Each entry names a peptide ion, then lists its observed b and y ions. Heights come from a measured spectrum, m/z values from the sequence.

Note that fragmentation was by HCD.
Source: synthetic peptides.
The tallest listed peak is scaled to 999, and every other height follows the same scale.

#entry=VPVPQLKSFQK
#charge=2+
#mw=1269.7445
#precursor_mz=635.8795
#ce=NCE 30
(1171.683 30) "y10"
(1124.646 40) "b10"
(1074.631 140) "y9"
(996.588 20) "b9"
(975.562 979) "y8"
(878.509 40) "y7"
(750.451 80) "y6"
(637.367 50) "y5"
(634.392 20) "b6"
(586.345 350) "y10++"
(562.827 10) "b10++"
(537.819 130) "y9++"
(521.308 20) "b5"
(509.272 70) "y4"
(488.285 999) "y8++"
(422.240 30) "y3"
(393.250 20) "b4"
(296.197 260) "b3"
(275.171 30) "y2"
(197.128 729) "b2"
(147.113 170) "y1"

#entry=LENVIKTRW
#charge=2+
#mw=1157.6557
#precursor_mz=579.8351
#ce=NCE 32
(1045.579 100) "y8"
(916.536 589) "y7"
(802.493 250) "y6"
(703.425 999) "y5"
(590.341 609) "y4"
(569.329 20) "b5"
(523.293 320) "y8++"
(477.790 80) "b8++"
(462.246 250) "y3"
(458.772 440) "y7++"
(456.245 190) "b4"
(401.750 60) "y6++"
(361.198 60) "y2"
(357.177 490) "b3"
(352.216 40) "y5++"
(243.134 360) "b2"
(205.097 30) "y1"

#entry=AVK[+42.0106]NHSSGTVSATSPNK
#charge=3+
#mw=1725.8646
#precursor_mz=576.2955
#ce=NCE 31
(1135.559 60) "y12"
(1048.527 50) "y11"
(1023.522 50) "b10"
(961.495 60) "y10"
(924.453 270) "b9"
(828.421 20) "y16++"
(823.406 80) "b8"
(803.426 140) "y8"
(778.887 380) "y15++"
(766.384 20) "b7"
(704.357 999) "y7"
(636.813 40) "y13++"
(617.325 290) "y6"
(592.320 20) "b5"
(546.288 320) "y5"
(512.265 20) "b10++"
(481.251 10) "y10++"
(462.730 90) "b9++"
(445.241 210) "y4"
(358.208 390) "y3"
(341.218 30) "b3"
(261.156 20) "y2"
(171.113 160) "b2"
(147.113 20) "y1"
(131.081 50) "y2++"

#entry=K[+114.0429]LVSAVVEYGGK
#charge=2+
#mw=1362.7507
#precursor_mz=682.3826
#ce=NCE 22
(1217.652 10) "b11"
(1160.631 20) "b10"
(1121.620 90) "y11"
(1103.609 80) "b9"
(1008.536 999) "y10"
(940.546 90) "b8"
(909.468 819) "y9"
(822.436 140) "y8"
(811.504 90) "b7"
(751.398 150) "y7"
(712.435 110) "b6"
(652.330 190) "y6"
(613.367 100) "b5"
(553.262 100) "y5"
(542.330 80) "b4"
(455.298 629) "b3"
(424.219 130) "y4"
(356.229 440) "b2"
(261.156 90) "y3"
(204.134 30) "y2"
(147.113 80) "y1"

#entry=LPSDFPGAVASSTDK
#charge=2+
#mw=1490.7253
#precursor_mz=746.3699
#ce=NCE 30
(1378.649 30) "y14"
(1345.627 10) "b14"
(1281.596 230) "y13"
(1194.564 100) "y12"
(1079.537 170) "y11"
(932.468 999) "y10"
(884.451 30) "b9"
(835.416 120) "y9"
(785.383 20) "b8"
(778.394 40) "y8"
(714.346 20) "b7"
(707.357 60) "y7"
(689.828 519) "y14++"
(608.289 130) "y6"
(560.271 140) "b5"
(540.272 30) "y11++"
(537.251 90) "y5"
(466.738 80) "y10++"
(450.219 40) "y4"
(413.203 140) "b4"
(363.187 30) "y3"
(298.176 30) "b3"
(262.140 30) "y2"
(211.144 90) "b2"
(147.113 40) "y1"